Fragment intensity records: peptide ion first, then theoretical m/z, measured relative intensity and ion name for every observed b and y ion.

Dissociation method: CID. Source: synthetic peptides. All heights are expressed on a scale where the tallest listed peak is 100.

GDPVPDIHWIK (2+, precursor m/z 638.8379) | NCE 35
552.8137 [100] y9 2+ | 908.4988 [99] y7 | 454.7531 [18] y7 2+ | 369.1768 [15] b4 | 270.1085 [8] b3 | 583.3351 [4] y4
696.4191 [4] y5 | 446.2762 [3] y3 | 1130.5629 [3] b10 | 610.3271 [2] y10 2+ | 694.3406 [2] b7 | 831.3995 [2] b8
1007.5673 [2] y8 | 1017.4789 [2] b9 | 811.4461 [1] y6 | 1104.6200 [1] y9

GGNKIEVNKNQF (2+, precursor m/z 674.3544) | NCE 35
527.7856 [100] b10 2+ | 591.8149 [89] b11 2+ | 878.4366 [71] y7 | 470.2722 [56] b5 | 599.3148 [56] b6 | 698.3832 [56] b7
940.5211 [53] b9 | 991.5208 [53] y8 | 560.3115 [48] y9 2+ | 536.2827 [46] y4 | 650.3256 [46] y5 | 749.3940 [38] y6
617.3329 [31] y10 2+ | 357.1881 [21] b4 | 812.4261 [21] b8 | 1054.5640 [15] b10 | 439.7220 [11] y7 2+ | 408.1878 [10] y3
300.1610 [8] b6 2+ | 229.0931 [7] b3 | 294.1448 [7] y2 | 406.7167 [5] b8 2+ | 375.2007 [3] y6 2+ | 496.2640 [3] y8 2+
1182.6226 [2] b11 | 1119.6157 [1] y9

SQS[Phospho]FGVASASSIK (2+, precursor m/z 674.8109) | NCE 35
663.3672 [100] y7 | 819.4570 [78] y9 | 592.3301 [55] y6 | 1133.5238 [39] y11 | 966.5255 [28] y10 | 505.2980 [23] y5
434.2609 [19] y4 | 762.4356 [18] y8 | 216.0979 [15] b2 | 383.0963 [9] b3 | 347.2289 [8] y3 | 587.1861 [7] b5
631.2949 [7] y12 2+ | 483.7664 [5] y10 2+ | 260.1969 [4] y2 | 757.2916 [4] b7 | 1002.3928 [3] b10 | 1202.5089 [3] b12
381.7214 [2] y8 2+ | 410.2322 [2] y9 2+ | 530.1647 [2] b4 | 567.2656 [2] y11 2+ | 844.3237 [2] b8 | 915.3608 [2] b9
686.2545 [1] b6 | 1089.4248 [1] b11

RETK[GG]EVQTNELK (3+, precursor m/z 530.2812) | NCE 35
732.3887 [100] y6 | 604.3301 [77] y5 | 429.2274 [62] b6 2+ | 260.1969 [33] y2 | 493.2567 [33] b7 2+ | 758.3792 [30] b5
665.3233 [28] b10 2+ | 831.4570 [22] y7 | 379.6932 [21] b5 2+ | 387.1987 [21] b3 | 416.2322 [17] y7 2+ | 503.2824 [16] y4
857.4476 [12] b6 | 629.3365 [11] b4 | 721.8654 [11] b11 2+ | 286.1510 [10] b2 | 315.1719 [8] b4 2+ | 716.8676 [8] y11 2+
960.4996 [7] y8 | 366.6980 [6] y6 2+ | 601.8224 [6] y9 2+ | 600.8020 [4] b9 2+ | 389.2395 [3] y3 | 480.7535 [3] y8 2+
543.7805 [3] b8 2+ | 652.3463 [2] y10 2+ | 985.5061 [2] b7

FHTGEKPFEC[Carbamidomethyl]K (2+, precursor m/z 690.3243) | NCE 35
1095.5139 [100] y9 | 285.1346 [66] b2 | 680.3073 [59] y5 | 616.7900 [58] y10 2+ | 994.4662 [53] y8 | 1073.5051 [42] b9
307.1435 [26] y2 | 808.4022 [20] y6 | 572.2463 [18] b5 | 386.1823 [17] b3 | 548.2606 [16] y9 2+ | 700.3413 [10] b6
286.6268 [8] b5 2+ | 1233.5358 [8] b10 | 436.1860 [6] y3 | 944.4625 [6] b8 | 350.6743 [5] b6 2+ | 937.4448 [5] y7
340.6573 [3] y5 2+ | 443.2037 [3] b4 | 583.2545 [3] y4 | 399.2007 [2] b7 2+ | 469.2260 [1] y7 2+ | 472.7349 [1] b8 2+

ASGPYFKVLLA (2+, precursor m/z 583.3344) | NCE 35
538.8106 [100] b10 2+ | 963.5298 [51] b9 | 504.2999 [29] y9 2+ | 623.2824 [27] b6 | 482.2686 [20] b9 2+ | 476.2140 [18] b5
203.1390 [10] y2 | 850.4457 [9] b8 | 543.3865 [6] y5 | 547.8159 [4] y10 2+ | 690.4549 [4] y6 | 751.3774 [4] b7
316.2231 [2] y3 | 950.5710 [2] y8 | 1007.5924 [2] y9 | 1076.6139 [2] b10 | 415.2915 [1] y4 | 853.5182 [1] y7

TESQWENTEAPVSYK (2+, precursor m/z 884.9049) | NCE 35
593.3293 [100] y5 | 664.3665 [51] y6 | 1137.5422 [42] y10 | 1008.4996 [35] y9 | 1176.4803 [32] b10 | 1323.6216 [30] y11
761.3101 [29] b6 | 769.8597 [28] y13 2+ | 875.3530 [27] b7 | 397.2082 [25] y3 | 793.4091 [20] y7 | 1372.6016 [16] b12
894.4567 [15] y8 | 1105.4432 [15] b9 | 632.2675 [11] b5 | 726.3437 [6] y12 2+ | 976.4007 [5] b8 | 310.1761 [4] y2
446.1881 [4] b4 | 662.3144 [4] y11 2+ | 1538.7122 [4] y13 | 1459.6335 [3] b13 | 1622.6969 [3] b14 | 447.7320 [2] y8 2+
496.2766 [2] y4 | 1451.6802 [2] y12 | 569.2748 [1] y10 2+

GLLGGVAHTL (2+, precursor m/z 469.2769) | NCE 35
384.2242 [100] y8 2+ | 654.3569 [90] y7 | 441.2456 [44] y4 | 597.3355 [36] y6 | 767.4410 [34] y8 | 497.3082 [29] b6
284.1969 [26] b3 | 341.2183 [17] b4 | 171.1128 [14] b2 | 370.2085 [14] y3 | 540.3140 [12] y5 | 568.3453 [9] b7
705.4042 [9] b8 | 398.2398 [8] b5 | 233.1496 [6] y2 | 403.7296 [5] b9 2+ | 806.4519 [5] b9 | 327.6821 [2] y7 2+
353.2057 [1] b8 2+